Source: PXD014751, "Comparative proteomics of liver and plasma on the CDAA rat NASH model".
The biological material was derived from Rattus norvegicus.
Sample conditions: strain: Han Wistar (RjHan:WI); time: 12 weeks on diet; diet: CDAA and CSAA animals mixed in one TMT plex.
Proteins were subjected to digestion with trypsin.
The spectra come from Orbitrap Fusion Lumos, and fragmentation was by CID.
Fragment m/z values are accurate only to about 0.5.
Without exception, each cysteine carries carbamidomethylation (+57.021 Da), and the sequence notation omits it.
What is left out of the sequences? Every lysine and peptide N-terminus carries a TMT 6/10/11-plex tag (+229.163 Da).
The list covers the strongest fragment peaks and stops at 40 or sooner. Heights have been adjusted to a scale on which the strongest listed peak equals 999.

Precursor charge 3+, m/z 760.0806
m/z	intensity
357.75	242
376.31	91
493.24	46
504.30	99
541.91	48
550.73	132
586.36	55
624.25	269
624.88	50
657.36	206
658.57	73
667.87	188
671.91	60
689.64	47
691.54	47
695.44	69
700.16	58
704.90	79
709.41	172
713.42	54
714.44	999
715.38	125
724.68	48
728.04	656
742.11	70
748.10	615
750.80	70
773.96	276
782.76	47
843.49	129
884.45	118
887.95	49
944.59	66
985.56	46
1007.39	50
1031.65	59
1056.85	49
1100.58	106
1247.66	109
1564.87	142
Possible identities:
1. NLEAVQTDFSTEPLQK, confident
Formula: C95[13C]8H166N22[15N]2O33 | Error: -2.6 ppm | Bonds covered: 11 of 15 | Measured neutral mass: 2277.220 Da | Order taken from the database: N1-E3, V5-Q6, P13-L14
Peak identities: y4 2+ 357.75, y1 376.31, b7 2+ 493.24, y2 504.30, b8-H2O 2+ 541.91, b8 2+ 550.73, b3 586.36, b9 2+ 624.25, b4 657.36, b10 2+ 667.87, b11-H2O 2+ 709.41, y4 714.44, y4 isotope 715.38, b12-H2O 2+ 773.96, b12 2+ 782.76, y5 843.49, b6 884.45, b14 2+ 887.95, y6 944.59, b7 985.56, y7 1031.65, b8 1100.58, b9 1247.66, b12 1564.87